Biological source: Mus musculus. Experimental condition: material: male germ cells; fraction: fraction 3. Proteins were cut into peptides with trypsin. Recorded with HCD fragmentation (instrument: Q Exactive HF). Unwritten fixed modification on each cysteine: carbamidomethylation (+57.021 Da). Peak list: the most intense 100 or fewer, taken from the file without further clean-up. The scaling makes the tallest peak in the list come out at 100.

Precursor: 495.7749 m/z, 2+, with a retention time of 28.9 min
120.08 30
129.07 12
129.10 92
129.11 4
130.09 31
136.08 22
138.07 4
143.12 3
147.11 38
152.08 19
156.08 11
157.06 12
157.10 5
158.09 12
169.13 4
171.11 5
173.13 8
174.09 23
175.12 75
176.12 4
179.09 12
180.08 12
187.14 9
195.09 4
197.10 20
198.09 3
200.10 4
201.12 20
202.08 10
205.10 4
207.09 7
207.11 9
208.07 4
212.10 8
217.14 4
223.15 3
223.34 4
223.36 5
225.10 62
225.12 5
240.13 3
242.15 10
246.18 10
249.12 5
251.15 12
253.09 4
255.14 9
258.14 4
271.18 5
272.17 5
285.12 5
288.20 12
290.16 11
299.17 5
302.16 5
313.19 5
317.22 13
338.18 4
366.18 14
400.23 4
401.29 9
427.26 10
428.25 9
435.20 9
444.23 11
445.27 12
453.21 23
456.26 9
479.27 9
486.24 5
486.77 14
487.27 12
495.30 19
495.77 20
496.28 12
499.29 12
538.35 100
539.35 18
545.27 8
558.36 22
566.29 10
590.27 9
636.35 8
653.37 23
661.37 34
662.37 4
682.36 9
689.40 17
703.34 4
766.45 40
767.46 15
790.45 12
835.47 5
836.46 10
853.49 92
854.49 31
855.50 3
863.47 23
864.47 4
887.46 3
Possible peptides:
#1 HSLDHLLR	99%
Theoretical neutral mass: 989.5407 Da | Error: -5.5 ppm | Cleavages seen: 7 of 7 | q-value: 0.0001 | Protein match: Exosome complex component 10 (Exosc10, P56960) | Taxon: Mus musculus | Order taken from the database: none
Ion assignments: [(175.12, "y1"), (288.20, "y2"), (401.29, "y3"), (538.35, "y4"), (653.37, "y5"), (766.45, "y6"), (853.49, "y7"), (225.10, "b2"), (338.18, "b3"), (453.21, "b4"), (590.27, "b5"), (703.34, "b6"), (158.09, "y1-NH3"), (271.18, "y2-NH3"), (636.35, "y5-NH3"), (835.47, "y7-H2O"), (836.46, "y7-NH3"), (207.09, "b2-H2O"), (435.20, "b4-H2O"), (197.10, "a2"), (486.77, "p-H2O^2"), (495.77, "p^2"), (173.13, "int(SL-CO)"), (201.12, "int(SL)"), (223.15, "int(HL-CO)"), (251.15, "int(HL)"), (253.09, "int(DH)"), (366.18, "int(LDH)"), (129.11, "imm. R"), (176.12, "y1 M+1"), (487.27, "p-H2O^2 M+1"), (496.28, "p^2 M+1"), (539.35, "y4 M+1"), (767.46, "y6 M+1"), (854.49, "y7 M+1"), (855.50, "y7 M+2")]
Another precursor seems to contribute: NSTMIQAVK (2+, m/z 496.26): y1 147.11, b2 202.08, y2 246.18, y3 317.22, y4 445.27, y5 558.36, y6 689.40, y7 790.45